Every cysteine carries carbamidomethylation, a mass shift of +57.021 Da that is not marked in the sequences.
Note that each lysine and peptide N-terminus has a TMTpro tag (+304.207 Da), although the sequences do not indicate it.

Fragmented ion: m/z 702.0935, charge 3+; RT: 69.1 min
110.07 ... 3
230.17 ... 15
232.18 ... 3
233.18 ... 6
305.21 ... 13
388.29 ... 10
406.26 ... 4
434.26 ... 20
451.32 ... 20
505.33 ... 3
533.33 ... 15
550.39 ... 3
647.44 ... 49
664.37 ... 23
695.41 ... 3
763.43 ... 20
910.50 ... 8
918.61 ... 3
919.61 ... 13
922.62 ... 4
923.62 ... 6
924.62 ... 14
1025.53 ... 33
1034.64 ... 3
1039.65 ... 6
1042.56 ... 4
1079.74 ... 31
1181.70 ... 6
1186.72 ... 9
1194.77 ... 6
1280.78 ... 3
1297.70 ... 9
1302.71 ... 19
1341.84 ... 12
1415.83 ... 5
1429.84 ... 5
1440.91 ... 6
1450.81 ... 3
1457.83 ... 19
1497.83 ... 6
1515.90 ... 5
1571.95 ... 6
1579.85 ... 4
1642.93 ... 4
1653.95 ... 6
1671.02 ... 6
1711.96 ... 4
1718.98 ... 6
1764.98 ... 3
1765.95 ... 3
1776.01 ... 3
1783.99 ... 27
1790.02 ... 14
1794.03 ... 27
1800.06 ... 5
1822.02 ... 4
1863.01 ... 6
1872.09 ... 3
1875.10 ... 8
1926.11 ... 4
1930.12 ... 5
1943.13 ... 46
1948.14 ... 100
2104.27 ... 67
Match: EVMVFDKPVK
How sure: 0.99
PTMs: only the fixed ones; Chemical formula: C79[13C]21H165N15[15N]6O24S; Calculated mass: 2103.2584 Da; Precursor mass error: +0.1 ppm; Protein: Polyamine oxidase (Paox, A0A8I6AEP5); Position in protein: 292-301; Order not fixed by the main ion series: none
Fragment annotation: y1 451.32, y2 550.39, y3 647.44, y4 1079.74, y5 1194.77, y6 1341.84, y7 1440.91, y8 1571.95, y9 1671.02, b1 434.26, b2 533.33, b3 664.37, b4 763.43, b5 910.50, b6 1025.53, b7 1457.83, b9 1653.95, a1 406.26, a2 505.33, a7 1429.84, prec 2104.27, int. FDK 695.41, intact tag 305.21

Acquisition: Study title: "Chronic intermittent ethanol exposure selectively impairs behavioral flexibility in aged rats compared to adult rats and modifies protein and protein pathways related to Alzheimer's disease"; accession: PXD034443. The sample was prepared from Rattus norvegicus. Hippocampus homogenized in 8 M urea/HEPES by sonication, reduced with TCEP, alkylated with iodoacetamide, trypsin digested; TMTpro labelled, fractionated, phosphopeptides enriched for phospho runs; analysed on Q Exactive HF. Protease: trypsin. Which instrument? Q Exactive HF.